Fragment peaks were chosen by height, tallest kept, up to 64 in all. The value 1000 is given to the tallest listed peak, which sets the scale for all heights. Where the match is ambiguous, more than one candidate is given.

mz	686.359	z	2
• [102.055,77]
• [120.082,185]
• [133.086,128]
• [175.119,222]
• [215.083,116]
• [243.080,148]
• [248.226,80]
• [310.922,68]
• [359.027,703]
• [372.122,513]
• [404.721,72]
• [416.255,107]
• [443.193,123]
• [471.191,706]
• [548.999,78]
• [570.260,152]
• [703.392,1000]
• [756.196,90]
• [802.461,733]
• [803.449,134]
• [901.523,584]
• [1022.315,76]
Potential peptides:
* C(pyrocam)VEVVVWTAGLR [0.75]
* anything else [0.25]
Observed mass: 1370.703 Da
Ion assignments: 175.119 is y1+; 416.255 is y4+; 703.392 is y6+; 802.461 is y7+; 901.523 is y8+; 243.080 is b2+; 372.122 is b3+; 471.191 is b4+; 570.260 is b5+; 215.083 is a2+; 443.193 is a4+; 102.055 is imm E

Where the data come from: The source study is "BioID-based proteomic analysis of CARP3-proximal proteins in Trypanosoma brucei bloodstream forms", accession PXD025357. Material from Trypanosoma brucei was analysed. Recorded for this sample: material: cells; time: bloodstream form. Cleaved with trypsin. The mass spectrometer was Q Exactive. Fragment peaks have been charge-reduced to 1+ wherever their charge could be determined.